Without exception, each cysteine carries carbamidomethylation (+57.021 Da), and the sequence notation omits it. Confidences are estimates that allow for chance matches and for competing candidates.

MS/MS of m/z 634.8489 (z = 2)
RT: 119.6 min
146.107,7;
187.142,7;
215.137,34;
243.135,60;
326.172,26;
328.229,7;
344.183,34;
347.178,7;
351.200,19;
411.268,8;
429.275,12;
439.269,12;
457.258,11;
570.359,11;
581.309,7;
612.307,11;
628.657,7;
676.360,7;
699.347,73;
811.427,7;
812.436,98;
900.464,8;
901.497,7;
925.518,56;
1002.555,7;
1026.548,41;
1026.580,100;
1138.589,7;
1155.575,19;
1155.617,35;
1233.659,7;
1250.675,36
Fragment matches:
mz,ion
351.200,y3
612.307,y5
699.347,y6
812.436,y7
925.518,y8
1026.548,y9
1155.617,y10
243.135,b2
344.183,b3
457.258,b4
570.359,b5
1138.589,y10-NH3
326.172,b3-H2O
215.137,a2
429.275,a4
Rank 1: IETILSNFFGK - secure, 99%
Molecular formula: C60H93N13O17
Calculated monoisotopic mass: 1267.6812 Da
Matched intensity: 67%
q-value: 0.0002
Protein match: Molecular chaperone DnaK (D915_000234, A0A4E0S0G8)
Protein's organism: Fasciola hepatica
Precursor neutral mass: 1267.683 Da
Residues whose order the peaks leave open: N7-F8, F9-K11

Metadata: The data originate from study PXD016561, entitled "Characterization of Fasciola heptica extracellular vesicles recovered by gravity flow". The sample was prepared from Fasciola hepatica. Recorded for this sample: material: extracellular vesicles from excretory-secretory products; time: adult stage, 5 h culture; extract: gravity flow dialysis isolation. Digestion protease: trypsin.